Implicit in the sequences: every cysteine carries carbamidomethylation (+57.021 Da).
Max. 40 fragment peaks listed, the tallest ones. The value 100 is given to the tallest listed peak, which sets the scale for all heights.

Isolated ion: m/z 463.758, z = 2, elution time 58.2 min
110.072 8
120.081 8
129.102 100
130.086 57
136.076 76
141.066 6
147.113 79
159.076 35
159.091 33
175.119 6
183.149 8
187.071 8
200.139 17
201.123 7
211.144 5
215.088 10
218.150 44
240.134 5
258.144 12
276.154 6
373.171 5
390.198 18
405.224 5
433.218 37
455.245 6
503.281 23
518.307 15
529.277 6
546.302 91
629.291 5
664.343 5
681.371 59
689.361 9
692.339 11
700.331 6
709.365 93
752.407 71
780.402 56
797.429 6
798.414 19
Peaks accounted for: no assignments
Peptide: unassigned
Observed mass: 925.501 Da

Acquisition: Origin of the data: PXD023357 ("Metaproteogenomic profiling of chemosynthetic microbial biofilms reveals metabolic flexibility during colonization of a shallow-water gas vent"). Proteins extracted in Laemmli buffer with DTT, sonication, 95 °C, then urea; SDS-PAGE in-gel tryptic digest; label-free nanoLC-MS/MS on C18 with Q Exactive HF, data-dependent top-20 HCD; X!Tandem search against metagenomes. Sample conditions: organism: microbial mat metagenome (Epsilon- and Gammaproteobacteria); material: filamentous microbial biofilm; setting: shallow-water marine gas vent, about 3 m depth; extract: total protein, Laemmli buffer and urea, in-gel trypsin digest; method: label-free nanoLC-MS/MS, C18, Q Exactive HF, data-dependent acquisition. The enzyme used for digestion was trypsin.